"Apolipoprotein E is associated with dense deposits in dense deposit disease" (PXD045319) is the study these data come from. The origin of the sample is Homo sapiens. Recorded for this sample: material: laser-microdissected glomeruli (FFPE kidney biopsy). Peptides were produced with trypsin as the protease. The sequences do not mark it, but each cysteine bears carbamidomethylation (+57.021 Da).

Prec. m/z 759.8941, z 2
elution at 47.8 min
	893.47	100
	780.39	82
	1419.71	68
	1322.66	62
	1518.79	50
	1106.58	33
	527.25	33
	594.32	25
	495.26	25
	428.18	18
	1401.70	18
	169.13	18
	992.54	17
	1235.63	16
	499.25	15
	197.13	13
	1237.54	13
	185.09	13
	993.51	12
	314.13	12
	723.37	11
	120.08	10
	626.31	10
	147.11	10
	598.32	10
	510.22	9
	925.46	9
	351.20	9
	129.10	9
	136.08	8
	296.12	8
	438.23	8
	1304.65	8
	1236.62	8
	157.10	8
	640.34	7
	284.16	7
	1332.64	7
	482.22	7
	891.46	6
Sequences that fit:
  VPSENVLGEVGSGFK (high, 99%)
Calculated mass: 1517.7726 Da
Backbone bonds with an ion: 13 of 14
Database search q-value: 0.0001
Source protein: Very long-chain specific acyl-CoA dehydrogenase, mitochondrial (ACADVL, P49748)
Protein's organism: Homo sapiens
Residues the ladder does not order: G13-F14
Marked peaks: {"imm F": 120.08, "y1-H2O+": 129.10, "y1+": 147.11, "int. VG": 157.10, "a2+": 169.13, "int. PS": 185.09, "b2+": 197.13, "b3+": 284.16, "int. PSE-H2O": 296.12, "int. PSE": 314.13, "y3+": 351.20, "int. PSEN": 428.18, "y4+": 438.23, "y5+": 495.26, "a5+": 499.25, "b5-NH3+": 510.22, "b5+": 527.25, "y6+": 594.32, "a6+": 598.32, "b6+": 626.31, "y7+": 723.37, "y8+": 780.39, "y9+": 893.47, "b9+": 925.46, "y10+": 992.54, "y11+": 1106.58, "y12+": 1235.63, "y13-H2O+": 1304.65, "y13+": 1322.66, "y14-H2O+": 1401.70, "y14+": 1419.71, "precursor+": 1518.79}